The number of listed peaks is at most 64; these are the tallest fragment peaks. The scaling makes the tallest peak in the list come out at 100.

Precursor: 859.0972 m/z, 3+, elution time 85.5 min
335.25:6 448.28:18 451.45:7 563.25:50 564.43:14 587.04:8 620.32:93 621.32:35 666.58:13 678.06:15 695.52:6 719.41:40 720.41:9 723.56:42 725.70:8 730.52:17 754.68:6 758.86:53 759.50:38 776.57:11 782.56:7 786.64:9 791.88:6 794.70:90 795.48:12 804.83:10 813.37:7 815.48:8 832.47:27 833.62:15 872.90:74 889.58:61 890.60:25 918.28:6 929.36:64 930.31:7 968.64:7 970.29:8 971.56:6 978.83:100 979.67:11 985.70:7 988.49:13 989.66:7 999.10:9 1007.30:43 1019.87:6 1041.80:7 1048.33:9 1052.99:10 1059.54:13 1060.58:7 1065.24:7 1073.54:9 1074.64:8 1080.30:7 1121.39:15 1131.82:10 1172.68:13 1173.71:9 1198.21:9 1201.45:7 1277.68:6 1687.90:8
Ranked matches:
* (itraq8)-NYAEYQVC(cam)LAAVGLVGDLC(cam)R [90%]
Formula: C105[13C]7H179N30[15N]O34S2
Calculated monoisotopic mass: 2574.2877 Da
Bonds covered: 13 of 19
Protein match: Importin subunit beta-1 (Kpnb1, F2Z3Q8)
Location: 660-679
Measured neutral mass: 2574.270 Da
Order taken from the database: N1-E4, Y5-Q6, C8-L9, C19-R20
Labelled peaks:
b15++: 978.83
y5: 620.32
b11++: 794.70
b13++: 872.90
b14++: 929.36
y8: 889.58
b10++: 758.86
y4: 563.25
b16++: 1007.30
b9++: 723.56
y6: 719.41
y5 isotope: 621.32
y7: 832.47
y8 isotope: 890.60
y3: 448.28
y7 isotope: 833.62
b18++: 1121.39
y4 isotope: 564.43
y9: 988.49
y10: 1059.54
b7: 1172.68
b6: 1073.54
b7 isotope: 1173.71
y6 isotope: 720.41
b7++: 587.04
y7-NH3: 815.48
y9 isotope: 989.66
y10 isotope: 1060.58
b4: 782.56
y2: 335.25
y9-NH3: 971.56

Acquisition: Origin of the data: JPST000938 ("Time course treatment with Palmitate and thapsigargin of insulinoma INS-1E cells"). Source species: Rattus rattus. Recorded for this sample: material: INS-1E insulinoma cells; strain: INS-1E. Enzyme used for proteolysis: trypsin. Spectra from LTQ Orbitrap Velos, fragmentation method CID. MS2 resolution: low (0.5 m/z tolerance).